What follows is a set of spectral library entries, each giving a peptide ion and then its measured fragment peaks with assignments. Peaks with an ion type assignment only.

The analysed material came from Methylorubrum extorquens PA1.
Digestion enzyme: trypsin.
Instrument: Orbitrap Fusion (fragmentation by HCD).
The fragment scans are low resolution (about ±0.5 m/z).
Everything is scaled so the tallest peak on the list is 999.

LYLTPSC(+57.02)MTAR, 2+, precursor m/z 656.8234
136.13 221 (Y immonium)
157.10 26 (y1-H2O)
246.16 20 (y2)
249.10 659 (a2)
277.12 633 (b2)
347.14 22 (y3)
362.45 27 (a3)
390.21 108 (b3)
411.72 365 (y7²⁺)
462.39 132 (y8²⁺)
473.35 46 (b4-H2O)
491.30 58 (b4)
509.87 146 (y9-H2O²⁺)
638.51 68 (y5)
639.32 27 (y5 M+1)
647.96 58 (p-H2O²⁺)
725.39 92 (y6)
726.31 28 (y6 M+1)
822.42 999 (y7)
823.42 174 (y7 M+1)
906.48 26 (y8-NH3)
923.54 255 (y8)
924.53 74 (y8 M+1)
1018.59 65 (y9-H2O)
1036.58 309 (y9)
1037.50 81 (y9 M+1)
1181.67 18 (y10-H2O)
1199.68 23 (y10)
Reliability: 99%

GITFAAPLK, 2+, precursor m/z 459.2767
120.15 70 (F immonium)
129.12 142 (y1-H2O)
143.11 999 (a2)
147.23 164 (y1)
171.12 225 (b2)
254.00 87 (b3-H2O)
260.22 61 (y2)
272.13 100 (b3)
339.22 64 (y3-H2O)
357.19 588 (y3)
358.24 71 (y3 M+1)
428.22 208 (y4)
429.30 46 (y4 M+1)
450.46 95 (p-H2O²⁺)
499.31 526 (y5)
500.32 117 (y5 M+1)
543.27 64 (b6-H2O)
561.35 131 (b6)
646.56 202 (y6)
647.50 34 (y6 M+1)
747.61 330 (y7)
748.60 86 (y7 M+1)
Reliability: 99%

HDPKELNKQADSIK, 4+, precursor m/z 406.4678
129.15 536 (y1-H2O)
147.09 136 (y1)
225.09 48 (a2)
235.01 98 (b2-H2O)
253.00 999 (b2)
260.21 31 (y2)
347.22 139 (y3)
395.30 27 (y7²⁺)
457.83 212 (y12³⁺)
462.23 49 (y4)
533.38 140 (y5)
534.38 33 (y5 M+1)
573.46 85 (y10²⁺)
643.37 69 (y6-H2O)
661.45 82 (y6)
662.27 25 (y6 M+1)
789.56 25 (y7)
Reliability: 99%

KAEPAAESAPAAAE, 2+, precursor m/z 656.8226
148.01 873 (y1)
201.10 111 (y2-H2O)
219.08 954 (y2)
290.10 185 (y3)
311.14 233 (b3-H2O)
329.29 341 (b3)
428.21 246 (b9²⁺)
440.25 141 (y5-H2O)
458.23 935 (y5)
459.34 146 (y5 M+1)
476.87 680 (b10²⁺)
512.37 461 (b11²⁺)
529.31 88 (y6)
547.87 690 (b12²⁺)
568.43 141 (b6)
697.28 117 (b7)
766.47 135 (b8-H2O)
784.44 53 (b8)
827.47 93 (a9)
855.45 999 (b9)
856.48 210 (b9 M+1)
1023.55 372 (b11)
1024.54 248 (b11 M+1)
1094.65 271 (b12)
1165.63 101 (b13)
Reliability: 99%